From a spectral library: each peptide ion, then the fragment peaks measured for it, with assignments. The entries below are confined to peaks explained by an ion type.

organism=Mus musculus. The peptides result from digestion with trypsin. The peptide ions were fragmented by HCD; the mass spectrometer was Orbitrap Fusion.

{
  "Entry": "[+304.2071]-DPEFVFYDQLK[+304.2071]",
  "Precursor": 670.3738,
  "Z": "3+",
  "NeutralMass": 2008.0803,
  "mz_array": [101.071, 102.055, 120.081, 136.076, 305.214, 420.243, 426.171, 433.313, 451.323, 564.407, 646.340, 675.436, 692.465, 765.413, 793.409, 807.492, 864.486, 892.478, 970.553, 1011.554, 1039.546, 1117.621],
  "intensity_array": [639, 530, 7152, 7035, 987, 3332, 613, 782, 10000, 3075, 4735, 634, 1340, 1072, 5991, 1090, 913, 4115, 646, 620, 1071, 517],
  "assignment": ["Q immonium", "E immonium", "F immonium", "Y immonium", "intact tag", "b1", "internal FYD", "y1-H2O", "y1", "y2", "b3", "y3-NH3", "y3", "a4", "b4", "y4", "a5", "b5", "y5", "a6", "b6", "y6"]
}
Reliability: 0.90